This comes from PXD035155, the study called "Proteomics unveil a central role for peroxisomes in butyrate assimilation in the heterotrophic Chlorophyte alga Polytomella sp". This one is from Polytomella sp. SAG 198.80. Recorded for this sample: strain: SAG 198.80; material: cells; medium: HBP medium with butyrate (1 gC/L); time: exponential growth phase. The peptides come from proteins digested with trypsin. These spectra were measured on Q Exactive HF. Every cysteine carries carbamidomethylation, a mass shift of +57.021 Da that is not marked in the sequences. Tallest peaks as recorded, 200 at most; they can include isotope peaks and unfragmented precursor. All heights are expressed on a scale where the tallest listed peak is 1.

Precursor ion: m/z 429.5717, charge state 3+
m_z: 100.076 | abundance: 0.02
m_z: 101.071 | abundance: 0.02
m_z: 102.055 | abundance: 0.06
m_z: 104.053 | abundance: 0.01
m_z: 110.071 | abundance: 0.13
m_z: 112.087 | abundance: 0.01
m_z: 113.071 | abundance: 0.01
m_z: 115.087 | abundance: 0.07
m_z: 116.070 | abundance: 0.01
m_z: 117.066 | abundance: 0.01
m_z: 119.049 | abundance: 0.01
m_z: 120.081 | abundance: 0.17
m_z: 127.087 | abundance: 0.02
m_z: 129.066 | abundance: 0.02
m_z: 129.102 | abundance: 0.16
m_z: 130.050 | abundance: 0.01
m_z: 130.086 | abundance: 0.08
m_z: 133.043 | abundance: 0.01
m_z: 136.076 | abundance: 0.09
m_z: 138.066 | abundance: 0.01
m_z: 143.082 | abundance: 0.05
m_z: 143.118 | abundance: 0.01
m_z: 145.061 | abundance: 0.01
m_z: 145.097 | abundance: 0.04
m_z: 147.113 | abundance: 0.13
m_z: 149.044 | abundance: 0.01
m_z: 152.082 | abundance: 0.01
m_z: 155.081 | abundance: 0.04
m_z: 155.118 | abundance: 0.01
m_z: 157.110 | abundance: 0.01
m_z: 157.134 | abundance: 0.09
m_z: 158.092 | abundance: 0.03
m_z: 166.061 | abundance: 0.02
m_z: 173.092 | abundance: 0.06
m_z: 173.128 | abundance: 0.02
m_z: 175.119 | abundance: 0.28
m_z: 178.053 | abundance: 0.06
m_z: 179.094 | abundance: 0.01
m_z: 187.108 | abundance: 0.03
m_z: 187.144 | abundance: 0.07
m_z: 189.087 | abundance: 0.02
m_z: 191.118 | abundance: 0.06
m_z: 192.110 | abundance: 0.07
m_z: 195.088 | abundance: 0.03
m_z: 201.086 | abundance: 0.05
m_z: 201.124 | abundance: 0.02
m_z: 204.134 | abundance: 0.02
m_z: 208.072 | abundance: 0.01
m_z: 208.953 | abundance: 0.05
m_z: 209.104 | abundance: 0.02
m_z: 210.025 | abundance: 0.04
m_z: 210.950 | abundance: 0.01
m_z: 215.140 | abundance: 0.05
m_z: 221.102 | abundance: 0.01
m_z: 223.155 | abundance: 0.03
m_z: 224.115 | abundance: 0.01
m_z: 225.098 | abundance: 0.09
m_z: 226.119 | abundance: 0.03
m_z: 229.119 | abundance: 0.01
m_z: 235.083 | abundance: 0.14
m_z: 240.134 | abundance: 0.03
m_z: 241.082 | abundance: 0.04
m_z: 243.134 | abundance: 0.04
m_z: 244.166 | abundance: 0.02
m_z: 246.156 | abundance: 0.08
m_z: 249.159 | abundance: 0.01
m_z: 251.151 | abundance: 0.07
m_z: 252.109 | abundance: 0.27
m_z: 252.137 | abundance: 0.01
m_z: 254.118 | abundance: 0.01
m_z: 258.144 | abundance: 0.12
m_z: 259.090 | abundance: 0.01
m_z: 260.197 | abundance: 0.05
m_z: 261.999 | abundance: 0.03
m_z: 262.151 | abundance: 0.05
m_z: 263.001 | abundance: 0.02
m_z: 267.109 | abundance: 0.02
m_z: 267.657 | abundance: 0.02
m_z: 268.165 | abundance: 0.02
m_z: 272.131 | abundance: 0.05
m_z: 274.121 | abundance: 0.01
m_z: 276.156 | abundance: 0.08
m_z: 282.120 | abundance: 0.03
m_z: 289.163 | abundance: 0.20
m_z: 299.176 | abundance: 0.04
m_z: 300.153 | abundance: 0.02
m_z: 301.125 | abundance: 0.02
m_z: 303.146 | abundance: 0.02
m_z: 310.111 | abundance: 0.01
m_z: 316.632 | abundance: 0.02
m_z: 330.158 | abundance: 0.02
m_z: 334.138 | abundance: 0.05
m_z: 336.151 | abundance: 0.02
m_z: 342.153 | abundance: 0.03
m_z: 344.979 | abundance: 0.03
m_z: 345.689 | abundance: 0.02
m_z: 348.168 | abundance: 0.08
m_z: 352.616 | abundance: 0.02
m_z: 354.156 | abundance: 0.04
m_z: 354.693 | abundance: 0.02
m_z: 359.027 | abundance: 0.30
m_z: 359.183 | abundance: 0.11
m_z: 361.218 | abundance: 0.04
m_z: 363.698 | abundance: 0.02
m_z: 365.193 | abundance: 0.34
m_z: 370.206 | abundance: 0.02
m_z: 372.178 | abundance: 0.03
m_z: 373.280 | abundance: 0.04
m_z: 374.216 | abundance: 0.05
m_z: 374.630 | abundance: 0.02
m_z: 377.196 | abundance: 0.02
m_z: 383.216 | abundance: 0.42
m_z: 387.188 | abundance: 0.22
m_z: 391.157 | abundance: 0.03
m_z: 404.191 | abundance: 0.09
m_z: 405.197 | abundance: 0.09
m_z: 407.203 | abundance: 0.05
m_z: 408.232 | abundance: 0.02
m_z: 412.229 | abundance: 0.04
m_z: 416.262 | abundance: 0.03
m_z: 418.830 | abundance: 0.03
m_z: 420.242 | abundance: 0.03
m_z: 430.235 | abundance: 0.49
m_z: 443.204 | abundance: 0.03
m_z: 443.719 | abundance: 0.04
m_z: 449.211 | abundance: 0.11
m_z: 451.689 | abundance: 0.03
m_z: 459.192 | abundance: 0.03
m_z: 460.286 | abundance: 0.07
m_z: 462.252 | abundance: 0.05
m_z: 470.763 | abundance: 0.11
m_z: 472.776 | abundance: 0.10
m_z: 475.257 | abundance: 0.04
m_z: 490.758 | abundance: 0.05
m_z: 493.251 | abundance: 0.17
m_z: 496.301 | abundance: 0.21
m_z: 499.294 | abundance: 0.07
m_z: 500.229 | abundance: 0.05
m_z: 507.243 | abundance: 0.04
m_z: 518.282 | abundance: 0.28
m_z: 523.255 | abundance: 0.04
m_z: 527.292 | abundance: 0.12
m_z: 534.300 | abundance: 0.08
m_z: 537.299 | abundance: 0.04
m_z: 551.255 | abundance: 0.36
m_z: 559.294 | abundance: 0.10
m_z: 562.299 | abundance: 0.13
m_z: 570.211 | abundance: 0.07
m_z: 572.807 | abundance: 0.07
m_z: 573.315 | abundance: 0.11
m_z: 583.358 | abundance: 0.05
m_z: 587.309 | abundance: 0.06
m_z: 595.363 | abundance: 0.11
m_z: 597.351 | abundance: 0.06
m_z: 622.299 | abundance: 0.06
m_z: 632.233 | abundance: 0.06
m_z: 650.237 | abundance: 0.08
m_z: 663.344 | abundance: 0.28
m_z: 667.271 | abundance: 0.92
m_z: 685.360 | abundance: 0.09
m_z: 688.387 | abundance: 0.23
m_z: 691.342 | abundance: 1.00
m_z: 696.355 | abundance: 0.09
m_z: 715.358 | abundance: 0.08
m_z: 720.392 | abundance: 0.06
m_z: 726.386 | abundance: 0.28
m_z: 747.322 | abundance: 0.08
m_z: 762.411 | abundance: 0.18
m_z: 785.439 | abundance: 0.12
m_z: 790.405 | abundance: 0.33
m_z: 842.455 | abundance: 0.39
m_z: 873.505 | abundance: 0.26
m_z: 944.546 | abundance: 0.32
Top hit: AAAEAGKEADLLK (0.90)
PTMs: none | Molecular formula: C55H95N15O20 | Error: +4.3 ppm | Bonds covered: 8 of 12 | Residues whose order the peaks leave open: G6-K7, E8-D10
Fragment matches: Imm-E (102.055), a2+ (115.087), y1-H2O+ (129.102), y1-NH3+ (130.086), b2+ (143.082), y1+ (147.113), y3++ (187.144), y2+ (260.197), y3+ (373.280), y9++ (472.776), y10++ (537.299), y11++ (572.807), y6+ (688.387), y8+ (873.505), y9+ (944.546)